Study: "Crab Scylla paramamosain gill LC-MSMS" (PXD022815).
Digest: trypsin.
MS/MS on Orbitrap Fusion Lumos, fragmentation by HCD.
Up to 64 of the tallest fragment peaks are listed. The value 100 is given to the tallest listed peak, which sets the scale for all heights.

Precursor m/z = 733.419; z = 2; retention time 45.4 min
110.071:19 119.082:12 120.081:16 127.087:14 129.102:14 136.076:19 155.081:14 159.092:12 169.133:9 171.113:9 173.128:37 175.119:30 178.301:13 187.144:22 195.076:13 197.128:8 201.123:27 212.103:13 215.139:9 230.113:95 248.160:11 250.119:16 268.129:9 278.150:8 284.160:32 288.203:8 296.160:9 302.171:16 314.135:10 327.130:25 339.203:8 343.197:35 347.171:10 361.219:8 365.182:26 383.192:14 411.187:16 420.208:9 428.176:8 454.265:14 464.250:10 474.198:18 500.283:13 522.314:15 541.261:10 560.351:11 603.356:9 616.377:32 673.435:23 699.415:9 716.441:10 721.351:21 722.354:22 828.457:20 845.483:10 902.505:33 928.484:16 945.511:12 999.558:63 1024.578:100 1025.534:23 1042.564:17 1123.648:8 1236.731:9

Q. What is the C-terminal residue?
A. Arginine, symbol R.

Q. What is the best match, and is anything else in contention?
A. TQLVPVPDTNIIR (confidence 99%)

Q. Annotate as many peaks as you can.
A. y9+ (1024.578), b2+ (230.113), b3+ (343.197), y5+ (616.377), y1+ (175.119), y7+ (828.457), b2-H2O+ (212.103), int(PDT) (314.135), int(PDTNI) (541.261), y11+ (1236.731), int(PDTN) (428.176), y2+ (288.203), y10+ (1123.648)

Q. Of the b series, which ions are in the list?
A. b2 and b3.

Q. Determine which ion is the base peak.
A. The peak at m/z 1024.578 belongs to y9+, i.e. the last 9 residues (PVPDTNIIR), charge 1+.